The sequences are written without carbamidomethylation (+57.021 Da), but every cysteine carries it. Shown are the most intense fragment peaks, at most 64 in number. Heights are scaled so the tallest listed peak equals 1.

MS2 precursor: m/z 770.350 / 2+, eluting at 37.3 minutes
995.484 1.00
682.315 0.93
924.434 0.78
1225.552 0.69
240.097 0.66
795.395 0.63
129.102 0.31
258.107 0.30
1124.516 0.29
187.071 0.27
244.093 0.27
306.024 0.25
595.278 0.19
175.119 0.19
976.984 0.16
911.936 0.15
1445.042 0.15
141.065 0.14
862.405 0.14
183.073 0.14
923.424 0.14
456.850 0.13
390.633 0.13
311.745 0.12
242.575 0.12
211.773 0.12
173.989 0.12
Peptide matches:
- GEGATEAEISMTSTR (prob. 99%)
Bonds covered: 10 of 14 | Protein's organism: Homo sapiens | Precursor neutral mass: 1538.685 Da | Stretches of unproven order: G1-E2, M11-T14
Explained peaks:
| m/z | ion |
|---|---|
| 175.119 | y1 |
| 187.071 | b2 |
| 240.097 | int(EGA-18) |
| 244.093 | b3 |
| 258.107 | int(EGA) |
| 595.278 | y5 |
| 682.315 | y6 |
| 795.395 | y7 |
| 924.434 | y8 |
| 995.484 | y9 |
| 1124.516 | y10 |
| 1225.552 | y11 |

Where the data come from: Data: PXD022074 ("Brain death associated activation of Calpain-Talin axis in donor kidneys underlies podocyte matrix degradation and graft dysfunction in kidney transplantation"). Organism: Homo sapiens. Conditions of this sample: run type: fraction series; material: kidney cortex biopsy, pooled; fraction: gel slice 21. Peptides were produced with trypsin as the protease. Tandem mass spectra were obtained on Q Exactive HF.